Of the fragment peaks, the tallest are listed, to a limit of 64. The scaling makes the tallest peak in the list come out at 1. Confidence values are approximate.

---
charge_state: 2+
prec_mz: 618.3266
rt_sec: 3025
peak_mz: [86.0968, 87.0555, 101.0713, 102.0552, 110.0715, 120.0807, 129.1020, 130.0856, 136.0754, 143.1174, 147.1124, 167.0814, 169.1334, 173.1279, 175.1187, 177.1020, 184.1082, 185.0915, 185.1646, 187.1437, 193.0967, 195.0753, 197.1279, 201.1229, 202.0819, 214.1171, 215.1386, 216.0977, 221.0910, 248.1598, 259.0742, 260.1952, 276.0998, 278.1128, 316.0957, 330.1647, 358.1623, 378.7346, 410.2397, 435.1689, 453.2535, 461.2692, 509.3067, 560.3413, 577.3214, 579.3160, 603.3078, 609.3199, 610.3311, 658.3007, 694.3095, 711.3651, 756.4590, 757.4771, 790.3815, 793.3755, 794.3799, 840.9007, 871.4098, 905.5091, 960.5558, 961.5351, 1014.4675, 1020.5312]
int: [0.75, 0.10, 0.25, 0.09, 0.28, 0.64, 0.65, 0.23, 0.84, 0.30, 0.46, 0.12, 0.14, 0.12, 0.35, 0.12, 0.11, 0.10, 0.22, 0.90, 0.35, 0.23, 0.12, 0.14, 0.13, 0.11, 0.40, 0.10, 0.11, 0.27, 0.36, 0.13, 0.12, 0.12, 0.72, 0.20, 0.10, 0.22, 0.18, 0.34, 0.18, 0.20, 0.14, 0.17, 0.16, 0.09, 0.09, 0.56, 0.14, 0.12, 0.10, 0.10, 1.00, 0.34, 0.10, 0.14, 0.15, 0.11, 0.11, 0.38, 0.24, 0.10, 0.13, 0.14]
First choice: QM[+15.9949]GFPVVNVTK (very high, 99%)
Modified residues: oxidation on M2 | Chemical formula: C55H90N14O16S | Calculated monoisotopic mass: 1234.6380 Da | Mass error: +0.5 ppm | Explained intensity: 42% | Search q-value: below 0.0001
What each peak is:
| m/z | ion |
|---|---|
| 87.0555 | imm N |
| 101.0713 | a1 |
| 120.0807 | imm F |
| 129.1020 | y1-18 |
| 130.0856 | y1-17 |
| 147.1124 | y1 |
| 248.1598 | y2 |
| 259.0742 | b2-17 |
| 276.0998 | b2 |
| 316.0957 | b3-17 |
| 378.7346 | y7(2+) |
| 410.2397 | internal PVVN |
| 461.2692 | y4 |
| 509.3067 | internal PVVNV |
| 560.3413 | y5 |
| 609.3199 | prec-18(2+) |
| 658.3007 | b6-18 |
| 756.4590 | y7 |
| 871.4098 | b8-18 |
| 960.5558 | y9 |

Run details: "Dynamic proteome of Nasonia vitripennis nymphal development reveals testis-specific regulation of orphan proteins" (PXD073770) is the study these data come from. Material from Nasonia vitripennis was analysed. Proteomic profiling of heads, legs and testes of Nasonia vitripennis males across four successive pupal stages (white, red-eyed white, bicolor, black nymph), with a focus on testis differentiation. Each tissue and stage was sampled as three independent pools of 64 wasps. Proteins were subjected to digestion with trypsin. Spectrometer: Q Exactive HF.